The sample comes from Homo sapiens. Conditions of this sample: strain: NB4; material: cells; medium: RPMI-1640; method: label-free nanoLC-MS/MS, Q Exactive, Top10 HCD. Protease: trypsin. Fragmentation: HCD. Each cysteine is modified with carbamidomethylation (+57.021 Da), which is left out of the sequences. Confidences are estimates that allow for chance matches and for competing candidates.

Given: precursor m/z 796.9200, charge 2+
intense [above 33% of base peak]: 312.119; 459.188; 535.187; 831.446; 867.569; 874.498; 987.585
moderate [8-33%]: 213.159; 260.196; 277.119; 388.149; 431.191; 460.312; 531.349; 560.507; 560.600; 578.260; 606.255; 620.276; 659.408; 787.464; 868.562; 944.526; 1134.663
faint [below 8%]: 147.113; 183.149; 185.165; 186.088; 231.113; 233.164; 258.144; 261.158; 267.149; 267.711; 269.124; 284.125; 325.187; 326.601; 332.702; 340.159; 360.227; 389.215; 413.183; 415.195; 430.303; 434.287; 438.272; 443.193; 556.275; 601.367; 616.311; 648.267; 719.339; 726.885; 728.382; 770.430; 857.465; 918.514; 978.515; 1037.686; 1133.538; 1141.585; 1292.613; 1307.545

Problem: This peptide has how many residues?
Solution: Length: 14 residues.

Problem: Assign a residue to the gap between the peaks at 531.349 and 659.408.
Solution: A gap of 128.059 fits glutamine (Q), residue mass 128.059.

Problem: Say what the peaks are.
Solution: 147.113 is y1 +K, 260.196 is y2 +L, 460.312 is y4 +SL, 531.349 is y5 +A, 659.408 is y6 +Q, 787.464 is y7 +Q, 874.498 is y8 +S, 987.585 is y9 +L, 312.119 is b3 +[Gln->pyro-Glu]-QAE, 459.188 is b4 +F, 606.255 is b5 +F, 719.339 is b6 +L, 857.465 is y8-NH3, 284.125 is a3, 431.191 is a4, 578.260 is a5, 233.164 is int FL-CO, 261.158 is int FL, 277.119 is int EF, 415.195 is int SQQA

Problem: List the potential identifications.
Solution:
* [Gln->pyro-Glu]-QAEFFLSQQASLLK	confident

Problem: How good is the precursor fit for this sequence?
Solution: Theoretical m/z = 796.9196, thus error = +0.5 ppm.

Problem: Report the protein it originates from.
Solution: Anaphase-promoting complex subunit 5 (ANAPC5, Q9UJX4), residues 211 to 224.

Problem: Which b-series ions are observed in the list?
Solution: b3, b4, b5 and b6.